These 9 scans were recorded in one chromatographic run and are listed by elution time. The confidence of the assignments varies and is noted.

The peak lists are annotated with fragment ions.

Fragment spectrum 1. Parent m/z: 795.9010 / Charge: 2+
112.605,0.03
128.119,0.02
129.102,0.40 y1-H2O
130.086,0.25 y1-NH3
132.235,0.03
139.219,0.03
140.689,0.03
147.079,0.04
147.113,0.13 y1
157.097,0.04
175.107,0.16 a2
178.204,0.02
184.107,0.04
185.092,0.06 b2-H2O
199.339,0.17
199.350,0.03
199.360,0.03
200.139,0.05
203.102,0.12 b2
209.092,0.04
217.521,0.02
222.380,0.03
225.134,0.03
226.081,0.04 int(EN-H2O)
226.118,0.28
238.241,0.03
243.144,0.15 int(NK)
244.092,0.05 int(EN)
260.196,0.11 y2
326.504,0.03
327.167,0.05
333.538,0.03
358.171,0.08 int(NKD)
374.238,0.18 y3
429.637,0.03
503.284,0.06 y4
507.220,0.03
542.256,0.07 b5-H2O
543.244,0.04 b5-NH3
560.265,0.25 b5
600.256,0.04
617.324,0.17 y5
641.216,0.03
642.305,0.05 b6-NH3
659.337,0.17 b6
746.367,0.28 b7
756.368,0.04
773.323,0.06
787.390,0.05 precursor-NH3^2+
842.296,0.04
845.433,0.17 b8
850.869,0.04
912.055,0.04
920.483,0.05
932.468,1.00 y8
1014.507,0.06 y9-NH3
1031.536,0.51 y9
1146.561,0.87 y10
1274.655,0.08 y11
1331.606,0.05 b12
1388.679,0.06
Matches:
  TTNKDVSVENENLK, 99%
Theoretical neutral mass: 1589.7897 Da
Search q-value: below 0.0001
Order not fixed by the main ion series: none

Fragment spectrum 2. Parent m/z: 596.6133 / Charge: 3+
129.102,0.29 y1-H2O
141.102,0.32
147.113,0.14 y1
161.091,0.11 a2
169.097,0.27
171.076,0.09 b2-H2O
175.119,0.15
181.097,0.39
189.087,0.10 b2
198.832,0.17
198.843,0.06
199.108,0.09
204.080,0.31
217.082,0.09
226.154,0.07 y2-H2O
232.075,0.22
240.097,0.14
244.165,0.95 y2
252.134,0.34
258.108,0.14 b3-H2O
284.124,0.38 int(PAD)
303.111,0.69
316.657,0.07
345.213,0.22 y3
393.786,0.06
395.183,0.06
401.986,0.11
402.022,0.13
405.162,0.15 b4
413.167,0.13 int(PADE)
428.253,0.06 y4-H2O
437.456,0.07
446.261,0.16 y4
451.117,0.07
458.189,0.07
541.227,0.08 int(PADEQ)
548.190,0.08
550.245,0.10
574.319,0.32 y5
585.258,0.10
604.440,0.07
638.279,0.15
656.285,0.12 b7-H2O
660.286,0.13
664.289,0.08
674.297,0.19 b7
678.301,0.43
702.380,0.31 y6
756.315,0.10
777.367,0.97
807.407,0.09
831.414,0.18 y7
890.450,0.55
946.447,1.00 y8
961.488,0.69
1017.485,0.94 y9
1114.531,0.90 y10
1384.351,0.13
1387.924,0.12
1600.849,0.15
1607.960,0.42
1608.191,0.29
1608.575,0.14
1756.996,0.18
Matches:
  TSSEPTAPADEQQTTPK, 99%
Theoretical neutral mass: 1786.8221 Da
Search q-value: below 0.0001
Order not fixed by the main ion series: T1-S2, S3-E4, P5-A7
Probable second peptide in the scan: C[Carbamidomethyl]AALVQQSC[Carbamidomethyl]R/2 at m/z 596.78, with 175.119 -> y1, 232.075 -> b2, 303.111 -> b3, 678.301 -> y5, 777.367 -> y6, 890.450 -> y7, 961.488 -> y8

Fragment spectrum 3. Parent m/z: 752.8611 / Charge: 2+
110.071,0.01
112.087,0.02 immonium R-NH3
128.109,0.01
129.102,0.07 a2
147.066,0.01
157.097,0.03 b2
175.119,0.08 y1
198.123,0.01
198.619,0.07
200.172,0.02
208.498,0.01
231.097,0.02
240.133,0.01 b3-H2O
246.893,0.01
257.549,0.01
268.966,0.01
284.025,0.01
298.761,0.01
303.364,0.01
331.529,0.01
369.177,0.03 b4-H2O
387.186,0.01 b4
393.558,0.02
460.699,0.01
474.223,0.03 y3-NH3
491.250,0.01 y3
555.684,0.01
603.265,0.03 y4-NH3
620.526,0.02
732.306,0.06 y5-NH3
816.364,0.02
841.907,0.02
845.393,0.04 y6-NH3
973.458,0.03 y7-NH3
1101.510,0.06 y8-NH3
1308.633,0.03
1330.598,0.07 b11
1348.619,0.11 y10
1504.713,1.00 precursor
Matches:
  GVTEQQIEEC[Carbamidomethyl]RR, 90%
Theoretical neutral mass: 1503.7100 Da
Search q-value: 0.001
Order not fixed by the main ion series: G1-V2, T3-E4, Q5-E9, C10-R11

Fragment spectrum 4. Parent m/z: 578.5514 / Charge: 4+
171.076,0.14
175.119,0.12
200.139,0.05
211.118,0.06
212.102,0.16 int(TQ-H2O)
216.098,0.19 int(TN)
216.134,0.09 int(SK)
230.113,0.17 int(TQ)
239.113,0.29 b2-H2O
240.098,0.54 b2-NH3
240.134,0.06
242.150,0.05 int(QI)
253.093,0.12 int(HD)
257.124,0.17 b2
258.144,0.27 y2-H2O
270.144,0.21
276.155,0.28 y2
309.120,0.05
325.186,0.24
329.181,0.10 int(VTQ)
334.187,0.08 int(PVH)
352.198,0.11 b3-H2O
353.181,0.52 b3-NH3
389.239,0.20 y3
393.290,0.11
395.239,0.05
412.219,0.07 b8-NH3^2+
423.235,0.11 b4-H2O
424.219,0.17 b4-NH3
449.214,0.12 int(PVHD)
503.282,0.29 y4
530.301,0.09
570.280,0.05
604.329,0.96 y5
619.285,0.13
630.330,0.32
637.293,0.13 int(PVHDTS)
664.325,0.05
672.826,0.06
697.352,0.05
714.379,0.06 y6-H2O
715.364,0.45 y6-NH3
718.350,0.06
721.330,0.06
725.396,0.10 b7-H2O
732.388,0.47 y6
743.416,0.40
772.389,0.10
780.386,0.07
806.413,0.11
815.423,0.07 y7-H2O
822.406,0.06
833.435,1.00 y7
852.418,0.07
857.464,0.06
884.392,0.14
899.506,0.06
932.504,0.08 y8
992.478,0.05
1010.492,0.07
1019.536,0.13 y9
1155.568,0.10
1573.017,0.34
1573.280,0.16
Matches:
  QQIASSKPVHDTSVTQTNIEK, 99%
Theoretical neutral mass: 2310.1816 Da
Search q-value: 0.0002
Order not fixed by the main ion series: I3-T12, E20-K21

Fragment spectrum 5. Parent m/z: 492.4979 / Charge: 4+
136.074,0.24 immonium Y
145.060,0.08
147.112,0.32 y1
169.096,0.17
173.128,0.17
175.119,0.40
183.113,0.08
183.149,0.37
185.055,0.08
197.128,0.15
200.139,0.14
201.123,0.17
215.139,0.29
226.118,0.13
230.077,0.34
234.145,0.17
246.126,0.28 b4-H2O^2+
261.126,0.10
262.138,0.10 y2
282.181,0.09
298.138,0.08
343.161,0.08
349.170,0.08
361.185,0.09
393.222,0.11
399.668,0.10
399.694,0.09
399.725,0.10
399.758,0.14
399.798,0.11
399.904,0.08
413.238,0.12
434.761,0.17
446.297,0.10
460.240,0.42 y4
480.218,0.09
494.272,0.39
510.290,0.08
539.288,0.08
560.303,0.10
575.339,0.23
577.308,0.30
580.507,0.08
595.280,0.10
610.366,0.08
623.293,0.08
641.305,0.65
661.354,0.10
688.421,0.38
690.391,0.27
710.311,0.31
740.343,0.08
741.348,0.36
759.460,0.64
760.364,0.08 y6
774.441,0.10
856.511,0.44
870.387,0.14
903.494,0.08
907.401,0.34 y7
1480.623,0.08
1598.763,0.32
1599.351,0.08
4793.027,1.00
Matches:
  KEHNVELPIM[Oxidation]YHPTDK, 70%

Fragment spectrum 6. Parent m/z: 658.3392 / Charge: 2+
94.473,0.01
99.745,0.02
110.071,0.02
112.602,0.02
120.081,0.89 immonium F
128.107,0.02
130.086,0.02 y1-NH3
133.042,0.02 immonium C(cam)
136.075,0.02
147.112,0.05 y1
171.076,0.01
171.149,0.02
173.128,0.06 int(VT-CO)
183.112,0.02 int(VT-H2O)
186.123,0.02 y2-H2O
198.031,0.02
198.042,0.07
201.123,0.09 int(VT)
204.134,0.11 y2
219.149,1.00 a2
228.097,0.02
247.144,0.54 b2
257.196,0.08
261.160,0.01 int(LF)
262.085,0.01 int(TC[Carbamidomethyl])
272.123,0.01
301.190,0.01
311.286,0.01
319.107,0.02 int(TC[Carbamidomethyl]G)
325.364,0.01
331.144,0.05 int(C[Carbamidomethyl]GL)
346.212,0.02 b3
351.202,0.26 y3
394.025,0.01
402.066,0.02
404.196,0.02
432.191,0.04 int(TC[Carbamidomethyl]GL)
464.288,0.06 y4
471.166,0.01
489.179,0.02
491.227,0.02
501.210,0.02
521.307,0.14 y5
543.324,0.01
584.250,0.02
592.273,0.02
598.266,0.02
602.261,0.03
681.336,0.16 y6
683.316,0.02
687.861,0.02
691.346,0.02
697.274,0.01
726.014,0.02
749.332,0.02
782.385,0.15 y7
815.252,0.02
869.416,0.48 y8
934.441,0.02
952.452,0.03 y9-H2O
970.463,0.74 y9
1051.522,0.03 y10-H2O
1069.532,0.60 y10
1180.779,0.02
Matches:
  FVVTSTC[Carbamidomethyl]GLFGK, 99%
Theoretical neutral mass: 1314.6642 Da
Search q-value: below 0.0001
Order not fixed by the main ion series: F1-V2

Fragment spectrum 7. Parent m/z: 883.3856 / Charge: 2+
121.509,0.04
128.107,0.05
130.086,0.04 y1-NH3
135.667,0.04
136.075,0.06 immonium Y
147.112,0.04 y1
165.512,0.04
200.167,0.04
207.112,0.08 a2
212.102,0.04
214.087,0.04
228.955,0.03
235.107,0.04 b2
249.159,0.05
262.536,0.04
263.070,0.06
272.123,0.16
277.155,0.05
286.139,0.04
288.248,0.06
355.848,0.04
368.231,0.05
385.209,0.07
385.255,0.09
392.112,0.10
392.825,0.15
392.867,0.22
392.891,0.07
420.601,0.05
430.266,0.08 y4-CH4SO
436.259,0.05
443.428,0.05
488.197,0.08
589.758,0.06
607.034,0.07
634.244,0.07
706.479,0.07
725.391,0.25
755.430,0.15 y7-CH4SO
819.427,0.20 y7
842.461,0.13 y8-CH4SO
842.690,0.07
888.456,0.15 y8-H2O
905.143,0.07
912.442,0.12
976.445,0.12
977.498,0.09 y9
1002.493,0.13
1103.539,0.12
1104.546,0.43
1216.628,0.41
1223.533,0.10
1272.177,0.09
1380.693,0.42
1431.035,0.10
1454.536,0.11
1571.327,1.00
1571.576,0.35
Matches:
  SFM[Oxidation]DEYASPLDSLM[Oxidation]K, 90%
Theoretical neutral mass: 1764.7586 Da
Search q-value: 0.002
Order not fixed by the main ion series: S1-F2, M3-Y6, A7-S8, P9-M14
Probable second peptide in the scan: GDVLYLTNYPNEPIR/2 at m/z 882.45, with 272.123 -> b3, 385.209 -> b4, 385.255 -> y3, 725.391 -> y6, 1216.628 -> y10

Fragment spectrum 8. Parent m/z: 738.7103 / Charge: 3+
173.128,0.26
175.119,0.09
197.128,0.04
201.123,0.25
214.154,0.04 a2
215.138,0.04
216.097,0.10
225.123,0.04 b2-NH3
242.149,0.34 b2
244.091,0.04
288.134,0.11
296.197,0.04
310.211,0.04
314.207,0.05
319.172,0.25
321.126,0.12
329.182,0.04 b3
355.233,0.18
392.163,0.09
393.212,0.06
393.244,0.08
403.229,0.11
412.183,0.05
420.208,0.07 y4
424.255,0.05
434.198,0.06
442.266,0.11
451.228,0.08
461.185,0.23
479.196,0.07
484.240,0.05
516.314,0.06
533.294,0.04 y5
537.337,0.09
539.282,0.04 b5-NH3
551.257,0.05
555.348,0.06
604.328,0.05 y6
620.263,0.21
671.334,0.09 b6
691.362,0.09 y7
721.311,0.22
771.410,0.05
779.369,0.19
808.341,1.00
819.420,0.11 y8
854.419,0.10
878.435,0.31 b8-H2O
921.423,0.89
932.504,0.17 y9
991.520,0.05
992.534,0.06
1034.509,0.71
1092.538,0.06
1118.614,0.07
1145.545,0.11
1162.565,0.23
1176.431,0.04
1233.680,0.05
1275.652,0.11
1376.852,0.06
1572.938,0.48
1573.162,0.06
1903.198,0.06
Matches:
  QLSQVDPQADSLLQSAIASDK, 90%
Theoretical neutral mass: 2213.1176 Da
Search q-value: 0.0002
Order not fixed by the main ion series: Q1-L2, Q4-D6, P7-L12, A18-K21
Probable second peptide in the scan: LGEHNIDVLEGNEQFINAAK/3 at m/z 737.70, with 403.229 -> y4, 516.314 -> y5, 551.257 -> b5, 779.369 -> b7, 991.520 -> b9

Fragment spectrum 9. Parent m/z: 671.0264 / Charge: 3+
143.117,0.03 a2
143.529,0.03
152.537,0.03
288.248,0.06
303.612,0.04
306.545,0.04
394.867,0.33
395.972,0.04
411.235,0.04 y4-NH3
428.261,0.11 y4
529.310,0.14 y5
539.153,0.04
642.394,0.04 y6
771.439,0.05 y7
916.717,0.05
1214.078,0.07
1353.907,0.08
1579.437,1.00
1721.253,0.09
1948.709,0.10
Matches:
  GIENLTVDDLVAEITPVGR, 60%

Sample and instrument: The origin of the sample is Schistosoma mansoni. Sample details: material: esophageal fragment of adult worm; time: adult, 45 days after mouse infection. Protease for the digest: trypsin. MS/MS acquired on Q Exactive HF.